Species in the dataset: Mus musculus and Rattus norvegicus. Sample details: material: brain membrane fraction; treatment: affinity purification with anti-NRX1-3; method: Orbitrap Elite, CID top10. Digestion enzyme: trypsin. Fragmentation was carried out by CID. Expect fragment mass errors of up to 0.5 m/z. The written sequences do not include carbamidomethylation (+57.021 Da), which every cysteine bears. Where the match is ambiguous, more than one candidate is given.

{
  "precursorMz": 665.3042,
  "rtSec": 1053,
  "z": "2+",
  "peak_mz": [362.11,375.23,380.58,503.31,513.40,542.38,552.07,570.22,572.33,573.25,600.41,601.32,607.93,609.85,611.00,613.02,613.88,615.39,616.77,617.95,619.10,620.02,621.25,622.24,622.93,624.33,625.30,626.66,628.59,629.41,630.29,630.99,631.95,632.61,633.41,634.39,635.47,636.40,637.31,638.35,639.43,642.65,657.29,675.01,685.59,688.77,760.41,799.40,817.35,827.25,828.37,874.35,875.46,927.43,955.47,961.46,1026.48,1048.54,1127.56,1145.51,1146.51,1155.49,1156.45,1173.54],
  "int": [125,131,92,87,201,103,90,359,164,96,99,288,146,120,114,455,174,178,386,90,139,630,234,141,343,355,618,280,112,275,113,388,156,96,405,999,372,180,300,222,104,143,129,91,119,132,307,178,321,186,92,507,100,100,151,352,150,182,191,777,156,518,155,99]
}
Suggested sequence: [+27.9949]-RPSSGGPCQAER
P(correct): 80%
Competing matches: another sequence or form (20%)
Measured neutral mass: 1328.594 Da
Annotation:
| m/z | ion |
|---|---|
| 375.23 | y3+ |
| 503.31 | y4+ |
| 513.40 | b5+ |
| 570.22 | b6+ |
| 760.41 | y6+ |
| 799.40 | y7-H2O+ or a8+ |
| 817.35 | y7+ |
| 827.25 | b8+ |
| 828.37 | b8+ isotope |
| 874.35 | y8+ |
| 875.46 | y8+ isotope |
| 927.43 | a9+ |
| 955.47 | b9+ |
| 961.46 | y9+ |
| 1026.48 | b10+ |
| 1048.54 | y10+ |
| 1145.51 | y11+ |
| 1146.51 | y11+ isotope |
| 1155.49 | b11+ |
| 1156.45 | b11+ isotope |